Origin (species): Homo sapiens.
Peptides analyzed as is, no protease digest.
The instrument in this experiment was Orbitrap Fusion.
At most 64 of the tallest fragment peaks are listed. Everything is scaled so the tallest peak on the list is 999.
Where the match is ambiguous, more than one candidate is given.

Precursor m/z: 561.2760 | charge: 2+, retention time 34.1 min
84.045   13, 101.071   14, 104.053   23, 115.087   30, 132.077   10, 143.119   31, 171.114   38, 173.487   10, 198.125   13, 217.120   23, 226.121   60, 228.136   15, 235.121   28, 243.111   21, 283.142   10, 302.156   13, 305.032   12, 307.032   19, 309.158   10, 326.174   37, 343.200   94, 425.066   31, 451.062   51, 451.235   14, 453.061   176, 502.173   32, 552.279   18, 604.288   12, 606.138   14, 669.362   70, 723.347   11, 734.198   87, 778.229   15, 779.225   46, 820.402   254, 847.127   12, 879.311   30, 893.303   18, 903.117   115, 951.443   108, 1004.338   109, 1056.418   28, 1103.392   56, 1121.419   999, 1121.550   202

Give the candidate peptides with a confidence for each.
AVMPNGTPHPT
Confidence: almost certain
Also possible: none in contention

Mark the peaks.
y8	820.402
precursor	1121.550
y9	951.443
b2	171.114
a2	143.119
imm M	104.053
y2	217.120
y5	552.279
y4	451.235
b3	302.156
y7	723.347